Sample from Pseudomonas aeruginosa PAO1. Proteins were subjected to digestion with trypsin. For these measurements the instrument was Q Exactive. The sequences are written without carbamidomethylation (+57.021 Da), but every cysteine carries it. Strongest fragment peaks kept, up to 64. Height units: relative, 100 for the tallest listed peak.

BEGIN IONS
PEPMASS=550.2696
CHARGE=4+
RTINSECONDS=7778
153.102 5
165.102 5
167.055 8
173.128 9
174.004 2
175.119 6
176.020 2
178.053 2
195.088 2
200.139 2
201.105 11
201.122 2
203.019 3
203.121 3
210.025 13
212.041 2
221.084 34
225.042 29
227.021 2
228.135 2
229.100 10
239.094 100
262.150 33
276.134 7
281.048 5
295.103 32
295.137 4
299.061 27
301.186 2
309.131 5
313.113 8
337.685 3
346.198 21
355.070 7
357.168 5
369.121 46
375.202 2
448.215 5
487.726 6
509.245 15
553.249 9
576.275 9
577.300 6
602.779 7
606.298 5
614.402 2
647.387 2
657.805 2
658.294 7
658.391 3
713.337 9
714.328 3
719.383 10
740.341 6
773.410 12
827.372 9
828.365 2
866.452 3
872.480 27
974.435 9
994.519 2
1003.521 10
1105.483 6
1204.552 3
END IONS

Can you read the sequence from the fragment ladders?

The neutral mass calculated from the precursor m/z 550.2696 and charge 4+ is 2197.049 Da.

The y series is read from the C-terminus and starts from water plus a proton (19.018):
y1 175.119: +156.101 = R
y2 262.150: +87.031 = S
y 448.215: +186.065 = a gap that could be W, or A + D, or E + G
y 576.275: +128.060 = Q
y 713.337: +137.062 = H
y 827.372: +114.035 = N
y 974.435: +147.063 = F
y 1105.483: +131.048 = M
y 1204.552: +99.069 = V
Delta (MH+ - last y): 993.50 = a gap that this step does not resolve

The b-ion series, read from the N-terminus, with a start of 1.007 (one proton):
b2 201.122: +200.115 = a gap that could be L/I + S, or T + V
b 509.245: +308.123 = a gap that this step does not resolve
b 606.298: +97.053 = P
b 719.383: +113.085 = L/I
b 866.452: +147.069 = F
b 994.519: +128.067 = Q

Putting the steps together: <200.115><308.123>PLFQVMFNHQ<186.065>SR. This is not a full sequence. Any L could be I.

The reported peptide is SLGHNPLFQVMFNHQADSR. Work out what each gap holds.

200.115 = SL (calculated 200.116)
308.123 = GHN (calculated 308.123)
186.065 = AD (calculated 186.064)
Total: 2197.049 Da calculated, 2197.049 Da from the precursor.

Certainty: very high
Identified fragments: 173.128 [a2] | 175.119 [y1] | 201.122 [b2] | 262.150 [y2] | 295.137 [b6-NH3^2] | 309.131 [internal GHN] | 357.168 [y6^2] | 375.202 [internal FQV] | 448.215 [y4] | 487.726 [y8^2] | 509.245 [b5] | 553.249 [y9^2] | 576.275 [y5] | 602.779 [y10^2] | 606.298 [b6] | 657.805 [y11-H2O^2] | 658.294 [y11-NH3^2] | 713.337 [y6] | 719.383 [b7] | 740.341 [y12^2] | 827.372 [y7] | 866.452 [b8] | 974.435 [y8] | 994.519 [b9] | 1105.483 [y9] | 1204.552 [y10]